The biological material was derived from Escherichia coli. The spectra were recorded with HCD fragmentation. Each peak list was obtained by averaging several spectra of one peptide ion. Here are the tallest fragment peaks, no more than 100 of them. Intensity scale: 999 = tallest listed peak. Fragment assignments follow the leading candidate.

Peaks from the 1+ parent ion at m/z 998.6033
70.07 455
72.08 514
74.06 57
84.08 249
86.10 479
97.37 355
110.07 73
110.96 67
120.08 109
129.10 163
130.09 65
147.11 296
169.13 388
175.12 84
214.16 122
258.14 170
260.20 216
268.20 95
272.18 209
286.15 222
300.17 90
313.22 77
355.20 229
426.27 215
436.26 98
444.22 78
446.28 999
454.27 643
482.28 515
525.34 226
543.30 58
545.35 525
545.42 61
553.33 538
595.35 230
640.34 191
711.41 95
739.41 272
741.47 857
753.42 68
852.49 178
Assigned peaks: 147.11 [y1 +K]; 260.20 [y2 +I]; 446.28 [y3 +W]; 545.35 [y4 +V]; 741.47 [y6 +PV]; 258.14 [b3 +TGV]; 355.20 [b4 +P]; 454.27 [b5 +V]; 553.33 [b6 +V]; 739.41 [b7 +W]; 852.49 [b8 +I]; 129.10 [y1-18]; 436.26 [b5-18]; 74.06 [a1]; 426.27 [a5]; 525.34 [a6]; 711.41 [a7]; 272.18 [internal-WI-28]; 286.15 [internal-VW]; 300.17 [internal-WI]; 482.28 [internal-PVVW]; 595.35 [internal-PVVWI]; 70.07 [imm. P]; 72.08 [imm. V]; 84.08 [imm. K-17]; 86.10 [imm. L/I]
Sequences that fit:
  TGVPVVWIK (prob. 99%)
Modifications: none | Formula: C49H79N11O11 | Theoretical neutral mass: 997.5961 Da | Protein's organism: Escherichia coli